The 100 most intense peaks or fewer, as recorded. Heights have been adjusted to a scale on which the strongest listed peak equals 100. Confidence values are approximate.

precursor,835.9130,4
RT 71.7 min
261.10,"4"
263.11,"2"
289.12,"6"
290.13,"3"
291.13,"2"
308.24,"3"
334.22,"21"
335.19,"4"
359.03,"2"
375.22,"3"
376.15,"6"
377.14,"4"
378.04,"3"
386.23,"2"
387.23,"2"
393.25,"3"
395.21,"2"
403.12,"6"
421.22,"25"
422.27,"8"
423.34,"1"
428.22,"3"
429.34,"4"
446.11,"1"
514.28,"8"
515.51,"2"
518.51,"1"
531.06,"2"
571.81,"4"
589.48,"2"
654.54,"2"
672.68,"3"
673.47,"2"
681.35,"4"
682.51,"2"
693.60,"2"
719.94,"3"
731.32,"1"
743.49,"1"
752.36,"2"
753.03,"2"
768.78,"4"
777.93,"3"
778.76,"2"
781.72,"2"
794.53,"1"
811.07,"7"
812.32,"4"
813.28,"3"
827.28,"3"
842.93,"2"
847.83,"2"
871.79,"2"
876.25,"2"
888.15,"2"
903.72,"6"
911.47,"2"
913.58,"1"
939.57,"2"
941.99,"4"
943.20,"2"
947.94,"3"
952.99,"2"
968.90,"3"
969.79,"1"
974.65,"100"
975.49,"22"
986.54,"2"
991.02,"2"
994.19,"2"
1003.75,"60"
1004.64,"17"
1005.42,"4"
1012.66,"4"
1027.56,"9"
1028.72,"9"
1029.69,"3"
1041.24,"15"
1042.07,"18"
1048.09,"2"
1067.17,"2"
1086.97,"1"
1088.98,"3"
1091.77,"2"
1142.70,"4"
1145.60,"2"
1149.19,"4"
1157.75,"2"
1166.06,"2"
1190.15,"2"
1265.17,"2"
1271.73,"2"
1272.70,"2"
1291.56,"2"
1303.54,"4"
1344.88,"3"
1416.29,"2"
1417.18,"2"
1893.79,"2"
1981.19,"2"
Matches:
1. GYLSPYMVTDQDRMEAVIEDPYILIHSGK, very strong
Modified residues: none; Chemical formula: C149H230N36O47S2; Monoisotopic mass: 3339.6156 Da; Precursor error: +2.2 ppm; Backbone bonds with an ion: 12 of 28; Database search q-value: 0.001; Neutral mass: 3339.623 Da
Assignments: 334.22 b3, 393.25 a4, 403.12 b4-H2O, 421.22 b4, 422.27 b4+i, 428.22 y4, 514.28 y9^2, 571.81 y10^2, 654.54 y6, 681.35 b6, 682.51 b6+i, 777.93 y14^2, 911.47 b8, 941.99 y24^3, 1012.66 b9, 1027.56 y9, 1041.24 y27^3, 1142.70 y10, 1157.75 b20^2

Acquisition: Sample organism: Cutibacterium granulosum DSM 20700. The peptides result from digestion with trypsin. Acquisition: CID on Orbitrap Fusion Lumos. MS2 resolution: low (0.5 m/z tolerance).